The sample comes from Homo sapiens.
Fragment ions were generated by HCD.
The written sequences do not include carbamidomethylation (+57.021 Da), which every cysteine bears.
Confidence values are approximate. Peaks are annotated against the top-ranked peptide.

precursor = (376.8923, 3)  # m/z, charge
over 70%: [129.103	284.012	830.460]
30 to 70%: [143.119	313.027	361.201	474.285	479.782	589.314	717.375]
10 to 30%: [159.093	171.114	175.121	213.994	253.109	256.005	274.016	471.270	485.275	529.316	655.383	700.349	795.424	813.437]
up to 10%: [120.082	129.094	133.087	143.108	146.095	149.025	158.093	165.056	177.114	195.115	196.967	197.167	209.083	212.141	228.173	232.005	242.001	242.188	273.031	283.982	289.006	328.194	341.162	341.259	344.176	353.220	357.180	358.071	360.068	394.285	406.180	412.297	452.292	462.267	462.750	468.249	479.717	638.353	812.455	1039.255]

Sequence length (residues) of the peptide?
A total of 8 residues.

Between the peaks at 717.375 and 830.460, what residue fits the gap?
Gap: 113.085 | Match: leucine or isoleucine (L/I) | Residue mass: 113.084

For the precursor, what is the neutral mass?
The value is 1127.655 Da, the product of (m/z − 1.00728) and 3.

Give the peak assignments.
y6 at 830.460, a1 at 143.119, y2 at 361.201, y5 at 717.375, y7^2+ at 479.782, y3 at 474.285, y4 at 589.314, y5-NH3 at 700.349, y1 at 175.121, y7-NH3^2+ at 471.270, KLQD internal at 485.275, b5 at 655.383, b1 at 171.114, immonium W at 159.093, y6-NH3 at 813.437, y2-NH3 at 344.176, b3 at 412.297, b5-NH3 at 638.353, KL internal at 242.188, LQD internal at 357.180, y6-H2O at 812.455, b5^2+ at 328.194, b3-H2O at 394.285, y1-NH3 at 158.093

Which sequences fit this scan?
[Acetyl]-KKLQDLWR - almost certain, 99%

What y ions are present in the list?
y1, y2, y3, y4, y5, y6 and y7.

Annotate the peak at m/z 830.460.
For m/z 830.460, the assignment is y6: the last 6 residues (LQDLWR), charge 1+.

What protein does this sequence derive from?
Rho GTPase-activating protein 17 (ARHGAP17, Q68EM7), residues 355 to 362.